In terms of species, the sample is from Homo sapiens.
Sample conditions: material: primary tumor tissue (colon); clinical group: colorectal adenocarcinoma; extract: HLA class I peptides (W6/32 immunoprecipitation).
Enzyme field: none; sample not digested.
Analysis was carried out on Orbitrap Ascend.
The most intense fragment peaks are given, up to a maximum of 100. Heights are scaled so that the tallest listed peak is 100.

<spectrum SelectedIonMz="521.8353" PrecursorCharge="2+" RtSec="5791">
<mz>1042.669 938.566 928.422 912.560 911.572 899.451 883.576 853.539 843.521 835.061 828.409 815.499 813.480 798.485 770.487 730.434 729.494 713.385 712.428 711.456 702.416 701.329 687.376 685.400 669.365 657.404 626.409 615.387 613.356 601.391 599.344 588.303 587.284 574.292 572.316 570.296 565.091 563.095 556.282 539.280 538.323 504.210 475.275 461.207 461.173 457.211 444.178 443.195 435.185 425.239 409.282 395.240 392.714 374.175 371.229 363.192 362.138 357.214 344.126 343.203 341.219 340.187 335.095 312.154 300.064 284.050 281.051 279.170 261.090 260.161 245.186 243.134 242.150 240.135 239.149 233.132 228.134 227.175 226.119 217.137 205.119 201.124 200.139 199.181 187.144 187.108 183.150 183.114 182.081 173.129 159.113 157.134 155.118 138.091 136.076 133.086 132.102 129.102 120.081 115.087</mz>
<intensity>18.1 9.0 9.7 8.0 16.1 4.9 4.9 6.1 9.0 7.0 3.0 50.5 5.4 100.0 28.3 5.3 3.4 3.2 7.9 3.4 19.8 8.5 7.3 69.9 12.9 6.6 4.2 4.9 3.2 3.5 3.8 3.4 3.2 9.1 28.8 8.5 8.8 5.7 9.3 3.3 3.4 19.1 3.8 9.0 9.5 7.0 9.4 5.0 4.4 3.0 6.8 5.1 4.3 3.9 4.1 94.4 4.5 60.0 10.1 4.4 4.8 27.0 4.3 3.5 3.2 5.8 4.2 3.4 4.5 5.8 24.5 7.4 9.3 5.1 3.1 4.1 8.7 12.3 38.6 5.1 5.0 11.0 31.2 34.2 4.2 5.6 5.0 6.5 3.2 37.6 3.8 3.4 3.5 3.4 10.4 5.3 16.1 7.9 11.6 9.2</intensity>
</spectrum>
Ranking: {"LSRASGILLL": "75%", "SIRASGLILL": "10%"}
Neutral mass: 1041.656 Da
Peak assignments (first sequence):
b8	798.485
b7	685.400
a2	173.129
b6	572.316
a8	770.487
y2	245.186
parent	1042.669
b9	911.572
y1	132.102
y2-H2O	227.175
b2	201.124
y9-NH3	912.560
a7	657.404
b2-H2O	183.114
a9	883.576
b7²⁺	343.203
internal-SGIL	371.229